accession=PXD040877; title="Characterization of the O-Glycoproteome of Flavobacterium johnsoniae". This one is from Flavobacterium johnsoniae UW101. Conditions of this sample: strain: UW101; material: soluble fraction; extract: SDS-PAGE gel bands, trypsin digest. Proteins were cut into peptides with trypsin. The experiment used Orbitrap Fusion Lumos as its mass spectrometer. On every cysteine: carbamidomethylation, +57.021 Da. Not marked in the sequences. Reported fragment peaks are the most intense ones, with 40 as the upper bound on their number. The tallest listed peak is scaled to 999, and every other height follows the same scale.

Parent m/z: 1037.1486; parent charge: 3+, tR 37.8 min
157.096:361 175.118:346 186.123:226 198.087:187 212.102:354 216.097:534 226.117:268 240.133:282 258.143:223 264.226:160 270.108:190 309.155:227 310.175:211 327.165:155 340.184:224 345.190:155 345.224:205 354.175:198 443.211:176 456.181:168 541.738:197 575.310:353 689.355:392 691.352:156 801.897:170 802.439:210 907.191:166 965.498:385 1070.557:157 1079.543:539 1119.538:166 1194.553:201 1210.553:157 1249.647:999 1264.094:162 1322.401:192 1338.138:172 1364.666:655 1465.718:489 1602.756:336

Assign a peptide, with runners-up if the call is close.
  GVTNPNGPAFLM[+15.9949]YEHTDGLNYINTEVAR: 90%

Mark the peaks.
y11 1249.647, y12 1364.666, y9 1079.543, internal TN 216.097, y13 1465.718, y6 689.355, y8 965.498, b2 157.096, internal NP 212.102, y5 575.310, y1 175.118, b3-H2O 240.133, internal GPA 226.117, b3 258.143, y7 802.439, y3 345.224, b4-H2O 354.175, internal TN-H2O 198.087, y14 2+ 801.897, y22 2+ 1264.094

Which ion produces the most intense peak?
You are looking at y11 at m/z 1249.647, which corresponds to the last 11 residues (GLNYINTEVAR), charge 1+.

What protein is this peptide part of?
Outermembrane protein (Fjoh_3514, A5FE38), residues 162 to 189.

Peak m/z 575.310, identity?
The m/z 575.310 peak is y5, meaning the last 5 residues (TEVAR), charge 1+.